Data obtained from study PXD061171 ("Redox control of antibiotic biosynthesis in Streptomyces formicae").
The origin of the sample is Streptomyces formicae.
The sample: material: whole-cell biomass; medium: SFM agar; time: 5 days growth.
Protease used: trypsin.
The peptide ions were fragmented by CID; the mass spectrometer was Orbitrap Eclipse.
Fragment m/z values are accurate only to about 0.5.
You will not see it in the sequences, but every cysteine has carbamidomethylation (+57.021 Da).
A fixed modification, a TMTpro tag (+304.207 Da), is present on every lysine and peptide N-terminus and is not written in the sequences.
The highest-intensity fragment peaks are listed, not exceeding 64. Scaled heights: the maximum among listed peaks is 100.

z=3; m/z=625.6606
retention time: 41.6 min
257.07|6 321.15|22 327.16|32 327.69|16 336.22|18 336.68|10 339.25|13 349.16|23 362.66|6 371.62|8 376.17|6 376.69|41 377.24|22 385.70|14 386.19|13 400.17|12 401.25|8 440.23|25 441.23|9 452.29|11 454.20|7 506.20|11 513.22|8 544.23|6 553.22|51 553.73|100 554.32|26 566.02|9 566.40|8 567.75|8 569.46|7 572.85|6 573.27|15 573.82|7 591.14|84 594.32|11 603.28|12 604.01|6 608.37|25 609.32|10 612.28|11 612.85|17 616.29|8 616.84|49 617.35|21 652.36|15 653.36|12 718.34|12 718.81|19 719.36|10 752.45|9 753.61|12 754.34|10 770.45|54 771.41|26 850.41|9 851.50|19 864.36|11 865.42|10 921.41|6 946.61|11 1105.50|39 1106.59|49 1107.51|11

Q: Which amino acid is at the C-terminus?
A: Arginine, symbol R.

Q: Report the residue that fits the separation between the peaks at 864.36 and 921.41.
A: The observed gap, 57.05, agrees with the residue mass of glycine (G), 57.02.

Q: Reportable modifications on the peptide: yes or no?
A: No, none to report.

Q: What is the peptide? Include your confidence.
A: AHASVPSGPDPDAPPR (99%)

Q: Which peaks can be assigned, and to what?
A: 257.07 is b2^2 | 327.16 is y6^2 or b4-H2O^2 | 336.22 is b4^2 | 376.17 is b1 | 385.70 is b5^2 | 440.23 is y4 | 441.23 is y4 isotope | 506.20 is b8^2 | 513.22 is b2 | 544.23 is y11-H2O^2 | 553.73 is y11^2 | 566.40 is b3-H2O | 603.28 is y12^2 or b10-H2O^2 | 612.28 is b10^2 | 652.36 is y6 | 718.34 is b12^2 | 752.45 is b5-H2O | 754.34 is b13^2 | 770.45 is b5 | 771.41 is b5 isotope | 864.36 is y8 | 921.41 is y9 | 1105.50 is y11

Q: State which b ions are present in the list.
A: b1, b2, b4, b5, b8, b10, b12 and b13.

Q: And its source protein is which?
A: Diaminobutyrate--2-oxoglutarate transaminase (KY5_5926, A0A291QHI8), residues 422 to 437.

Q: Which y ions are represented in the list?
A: y4, y6, y8, y9 and y11.

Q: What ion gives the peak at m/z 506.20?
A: At m/z 506.20: b8^2, corresponding to the first 8 residues (AHASVPSG), charge 2+.